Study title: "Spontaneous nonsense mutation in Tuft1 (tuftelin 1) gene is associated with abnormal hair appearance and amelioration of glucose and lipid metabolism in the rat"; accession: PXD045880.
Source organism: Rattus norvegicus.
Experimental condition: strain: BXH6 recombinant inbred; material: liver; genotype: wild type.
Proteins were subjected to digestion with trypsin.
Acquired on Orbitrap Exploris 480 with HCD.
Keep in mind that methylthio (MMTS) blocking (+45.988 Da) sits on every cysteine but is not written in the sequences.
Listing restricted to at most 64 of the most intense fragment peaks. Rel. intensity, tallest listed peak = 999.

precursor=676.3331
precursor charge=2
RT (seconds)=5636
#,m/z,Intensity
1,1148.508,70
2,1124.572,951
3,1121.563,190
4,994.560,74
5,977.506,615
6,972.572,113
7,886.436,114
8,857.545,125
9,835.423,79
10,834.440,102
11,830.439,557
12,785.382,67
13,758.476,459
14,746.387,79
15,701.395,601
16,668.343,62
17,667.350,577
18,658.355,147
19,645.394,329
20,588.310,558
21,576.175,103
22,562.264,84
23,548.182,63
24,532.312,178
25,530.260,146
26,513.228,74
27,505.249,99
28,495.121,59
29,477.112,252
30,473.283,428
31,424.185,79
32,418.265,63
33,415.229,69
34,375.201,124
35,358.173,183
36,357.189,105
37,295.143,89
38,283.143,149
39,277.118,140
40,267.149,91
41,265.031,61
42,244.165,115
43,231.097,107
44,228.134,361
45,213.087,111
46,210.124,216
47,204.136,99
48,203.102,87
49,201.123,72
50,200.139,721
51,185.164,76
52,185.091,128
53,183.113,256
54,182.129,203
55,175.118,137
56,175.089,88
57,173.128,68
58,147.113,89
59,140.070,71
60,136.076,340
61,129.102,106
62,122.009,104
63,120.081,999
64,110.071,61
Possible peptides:
1) ETCDVIINTLGK - 0.99
Formula: C56H98N14O20S2
Calculated monoisotopic mass: 1350.6523 Da
Protein: Polymeric immunoglobulin receptor (Pigr, P15083)
Protein positions: 276-287
Taxon: Rattus norvegicus
Order not shown by the fragments: E1-T2, T9-L10
Matched peaks: 758.476: y7+; 645.394: y6+; 477.112: b4-H2O+; 1121.563: y10+; 532.312: y5+; 857.545: y8+; 972.572: y9+; 213.087: b2-H2O+; 231.097: b2+; 129.102: y1-H2O+; 576.175: b5-H2O+; 204.136: y2+; 147.113: y1+; 203.102: a2+; 418.265: y4+; 495.121: b4+